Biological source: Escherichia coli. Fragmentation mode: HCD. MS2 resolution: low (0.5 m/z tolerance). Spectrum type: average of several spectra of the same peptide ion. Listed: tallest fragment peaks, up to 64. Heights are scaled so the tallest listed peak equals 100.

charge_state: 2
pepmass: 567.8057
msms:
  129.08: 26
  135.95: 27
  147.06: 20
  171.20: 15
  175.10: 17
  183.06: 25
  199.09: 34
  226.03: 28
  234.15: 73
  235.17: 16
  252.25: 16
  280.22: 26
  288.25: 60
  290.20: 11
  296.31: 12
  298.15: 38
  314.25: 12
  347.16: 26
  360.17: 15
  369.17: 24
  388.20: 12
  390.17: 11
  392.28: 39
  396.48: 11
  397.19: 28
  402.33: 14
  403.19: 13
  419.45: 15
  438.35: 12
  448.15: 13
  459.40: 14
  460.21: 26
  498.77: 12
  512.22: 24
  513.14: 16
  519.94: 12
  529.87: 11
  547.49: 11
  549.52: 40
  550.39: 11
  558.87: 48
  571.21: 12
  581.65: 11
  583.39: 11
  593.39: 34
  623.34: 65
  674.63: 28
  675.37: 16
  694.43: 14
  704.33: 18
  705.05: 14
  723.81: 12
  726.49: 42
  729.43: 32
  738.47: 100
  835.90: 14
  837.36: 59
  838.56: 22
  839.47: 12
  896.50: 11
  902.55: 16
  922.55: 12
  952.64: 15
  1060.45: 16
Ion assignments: {"y1 +K": 147.06, "y2 +S": 234.15, "y3 +I": 347.16, "y4 +L": 460.21, "y5 +Y": 623.34, "y6 +D": 738.47, "y7 +V": 837.36, "y7(2+)": 419.45, "b2 +Q(pyro)S": 199.09, "b3 +V": 298.15, "b4 +V": 397.19, "b5 +D": 512.22, "b6 +Y": 675.37, "y1-H2O": 129.08, "a4": 369.17, "p-H2O(2+)": 558.87, "imm. Y": 135.95}
Sequences that fit:
1) Q(pyro)SVVDYLISK (prob. 99%)
Modifications: cyclisation to pyroglutamate on Q1
Source protein: Outer membrane protein A (ompA, P0A910)
Position in protein: 279-288
Order not fixed by the main ion series: Q1-S2